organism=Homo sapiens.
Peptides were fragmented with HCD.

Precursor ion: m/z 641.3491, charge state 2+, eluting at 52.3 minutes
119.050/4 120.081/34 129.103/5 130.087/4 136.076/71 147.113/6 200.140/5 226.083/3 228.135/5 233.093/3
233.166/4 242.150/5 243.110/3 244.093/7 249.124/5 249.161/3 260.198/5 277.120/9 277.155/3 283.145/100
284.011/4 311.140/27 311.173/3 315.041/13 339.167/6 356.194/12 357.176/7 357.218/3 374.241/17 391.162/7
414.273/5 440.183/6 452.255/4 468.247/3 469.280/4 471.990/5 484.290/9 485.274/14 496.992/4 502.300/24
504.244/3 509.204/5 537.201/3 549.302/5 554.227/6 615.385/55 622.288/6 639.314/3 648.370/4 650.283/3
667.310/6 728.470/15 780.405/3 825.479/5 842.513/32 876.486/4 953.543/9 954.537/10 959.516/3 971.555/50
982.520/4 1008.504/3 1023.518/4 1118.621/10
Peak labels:
147.113 y1 +K
260.198 y2 +L
374.241 y3 +N
502.300 y4 +Q
615.385 y5 +I
728.470 y6 +I
842.513 y7 +N
971.555 y8 +E
1118.621 y9 +F
311.140 b2 +YF
440.183 b3 +E
554.227 b4 +N
667.310 b5 +I
129.103 y1-H2O
130.087 y1-NH3
357.218 y3-NH3
484.290 y4-H2O
485.274 y4-NH3
825.479 y7-NH3
953.543 y8-H2O
954.537 y8-NH3
537.201 b4-NH3
650.283 b5-NH3
283.145 a2
639.314 a5
200.140 internal NI-CO
226.083 internal EN-H2O
228.135 internal NI
242.150 internal IQ
243.110 internal QN
244.093 internal EN
249.124 internal FE-CO
277.120 internal FE
339.167 internal ENI-H2O
356.194 internal IQN
357.176 internal ENI
391.162 internal FEN
469.280 internal NIIQ
504.244 internal FENI
120.081 imm. F
136.076 imm. Y
Putative peptide: YFENIIQNLK
How sure: confident, 99%
Mods: none
Calculated monoisotopic mass: 1280.6765 Da
Share of listed intensity explained: 86%
Bond coverage: 9 of 9